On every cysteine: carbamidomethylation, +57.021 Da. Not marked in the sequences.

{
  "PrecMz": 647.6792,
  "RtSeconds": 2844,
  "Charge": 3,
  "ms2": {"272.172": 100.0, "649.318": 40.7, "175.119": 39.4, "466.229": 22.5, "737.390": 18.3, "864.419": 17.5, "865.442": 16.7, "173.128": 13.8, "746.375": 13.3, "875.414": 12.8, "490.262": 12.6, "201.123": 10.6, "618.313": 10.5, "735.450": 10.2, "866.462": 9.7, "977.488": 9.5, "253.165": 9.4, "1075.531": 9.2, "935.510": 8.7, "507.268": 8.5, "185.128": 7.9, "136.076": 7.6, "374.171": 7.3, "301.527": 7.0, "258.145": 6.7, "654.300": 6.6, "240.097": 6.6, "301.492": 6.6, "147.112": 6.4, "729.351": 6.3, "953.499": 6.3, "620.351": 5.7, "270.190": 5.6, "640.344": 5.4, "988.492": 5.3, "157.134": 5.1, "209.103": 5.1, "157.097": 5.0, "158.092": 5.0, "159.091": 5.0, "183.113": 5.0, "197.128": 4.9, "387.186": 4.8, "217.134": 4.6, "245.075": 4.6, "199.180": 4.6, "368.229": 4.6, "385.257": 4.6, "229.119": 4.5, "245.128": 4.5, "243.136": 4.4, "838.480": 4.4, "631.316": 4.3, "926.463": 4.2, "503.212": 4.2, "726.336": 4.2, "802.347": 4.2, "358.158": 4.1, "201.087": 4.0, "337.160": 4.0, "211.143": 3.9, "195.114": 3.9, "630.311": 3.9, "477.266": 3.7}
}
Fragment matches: 175.119 is y(1) +R, 272.172 is y(2) +P, 640.344 is y(6), 737.390 is y(7) +P, 865.442 is y(9) +GA, 935.510 is y(18)^2, 209.103 is b(2) +AH, 337.160 is b(3) +Q, 507.268 is b(5) +VA, 620.351 is b(6) +L, 864.419 is b(8) +DE, 977.488 is b(9) +L, 158.092 is y(1)-NH3, 245.128 is b(5)-H2O^2, 157.097 is internal VG, 157.134 is internal AL-CO, 185.128 is internal AL, 195.114 is internal PP, 197.128 is internal PV, 201.123 is internal LD-CO, 229.119 is internal LD, 245.075 is internal DE, 358.158 is internal LDE, 466.229 is internal PPVGD
Candidate: AHQVALDELVGAPPVGDPR (0.99)
Mods: none; Chemical formula: C85H137N25O27; Error: +2.2 ppm; Intensity explained: 52%; Backbone bonds with an ion: 12 of 18; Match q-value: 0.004; Precursor neutral mass: 1940.016 Da; Order taken from the database: V4-A5, D7-E8, G11-A12, P14-D17
Probably mixed in: LRPPLSAMSLEQQSLDR, charge 3, m/z 647.68; its peaks: 270.190 is b(2), 490.262 is y(4), 735.450 is b(7), 746.375 is y(6), 1075.531 is y(9)

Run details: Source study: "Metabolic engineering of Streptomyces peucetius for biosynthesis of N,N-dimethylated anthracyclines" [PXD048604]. Taxon: Streptomyces peucetius subsp. caesius. Protease used: trypsin. The fragmentation method was HCD, and the measurements were made on Q Exactive HF.